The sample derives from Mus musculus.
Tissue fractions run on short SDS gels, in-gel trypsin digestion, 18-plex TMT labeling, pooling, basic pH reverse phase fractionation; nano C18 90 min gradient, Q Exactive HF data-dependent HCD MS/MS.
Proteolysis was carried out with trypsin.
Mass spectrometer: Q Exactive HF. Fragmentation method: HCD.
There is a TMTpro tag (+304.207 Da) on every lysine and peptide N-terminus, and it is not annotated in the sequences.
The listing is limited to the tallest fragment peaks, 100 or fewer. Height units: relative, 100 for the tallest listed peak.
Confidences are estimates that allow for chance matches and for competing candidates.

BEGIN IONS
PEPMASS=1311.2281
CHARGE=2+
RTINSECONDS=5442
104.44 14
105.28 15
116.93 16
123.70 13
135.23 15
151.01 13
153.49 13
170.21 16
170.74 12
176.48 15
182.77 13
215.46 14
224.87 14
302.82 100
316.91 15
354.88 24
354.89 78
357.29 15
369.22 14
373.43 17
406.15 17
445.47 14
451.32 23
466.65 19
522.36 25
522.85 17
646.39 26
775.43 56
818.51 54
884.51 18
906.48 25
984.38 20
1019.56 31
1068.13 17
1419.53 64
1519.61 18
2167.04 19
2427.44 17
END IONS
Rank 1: NNLEMLWLWGELPQAAK [fairly high]
Modifications: only the fixed ones; Theoretical neutral mass: 2620.4333 Da; Precursor error: +3.2 ppm; Explained intensity: 26%; Source protein: Phosphatidate phosphatase LPIN1 (Lpin1, Q91ZP3); Precursor neutral mass: 2620.442 Da; Order not fixed by the main ion series: N1-L3, W7-L12, P13-A15
Ions assigned:
y1	451.32
y2	522.36
b3	646.39
b4	775.43
y5	818.51
b5	906.48
b6	1019.56